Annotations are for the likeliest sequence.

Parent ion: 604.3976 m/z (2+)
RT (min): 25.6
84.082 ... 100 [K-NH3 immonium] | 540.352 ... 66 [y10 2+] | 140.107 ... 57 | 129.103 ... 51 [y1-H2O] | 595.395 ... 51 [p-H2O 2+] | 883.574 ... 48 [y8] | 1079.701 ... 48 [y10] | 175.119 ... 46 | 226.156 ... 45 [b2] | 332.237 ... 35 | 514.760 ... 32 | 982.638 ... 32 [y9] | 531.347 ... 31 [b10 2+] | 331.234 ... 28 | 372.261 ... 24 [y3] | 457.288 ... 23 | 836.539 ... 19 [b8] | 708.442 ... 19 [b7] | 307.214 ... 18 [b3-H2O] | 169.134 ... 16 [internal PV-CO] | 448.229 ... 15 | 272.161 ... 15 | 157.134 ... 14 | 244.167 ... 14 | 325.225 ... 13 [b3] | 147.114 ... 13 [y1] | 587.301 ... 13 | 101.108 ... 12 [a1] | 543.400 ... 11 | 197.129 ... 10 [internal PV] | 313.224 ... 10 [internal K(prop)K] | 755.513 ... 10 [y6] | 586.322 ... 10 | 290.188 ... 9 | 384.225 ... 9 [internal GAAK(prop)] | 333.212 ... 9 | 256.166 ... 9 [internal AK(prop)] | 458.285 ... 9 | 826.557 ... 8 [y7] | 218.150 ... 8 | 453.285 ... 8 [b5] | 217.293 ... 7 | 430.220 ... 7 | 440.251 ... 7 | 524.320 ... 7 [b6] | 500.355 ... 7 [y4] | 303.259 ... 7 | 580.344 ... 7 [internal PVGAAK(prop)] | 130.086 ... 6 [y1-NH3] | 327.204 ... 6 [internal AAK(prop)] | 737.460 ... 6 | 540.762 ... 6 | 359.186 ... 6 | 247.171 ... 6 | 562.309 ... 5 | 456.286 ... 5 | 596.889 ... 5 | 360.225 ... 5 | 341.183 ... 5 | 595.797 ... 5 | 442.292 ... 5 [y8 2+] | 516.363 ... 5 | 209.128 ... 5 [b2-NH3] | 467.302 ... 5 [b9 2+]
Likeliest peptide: KPVGAAK(prop)KPKK, 0.90
Formula: C56H102N16O13; Theoretical neutral mass: 1206.7812 Da; Precursor mass error: -0.5 ppm; Explained intensity: 62%; Protein match: Histone H1.2 (H1-2, P16403); Protein's organism: Homo sapiens

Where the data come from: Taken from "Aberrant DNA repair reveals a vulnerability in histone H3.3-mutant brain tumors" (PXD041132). The origin of the sample is Homo sapiens. Conditions of this sample: strain: U2OS; material: cells (histone gel bands from total extract). The proteins were cleaved with trypsin. Spectra were acquired by HCD fragmentation; the instrument was Q Exactive HF.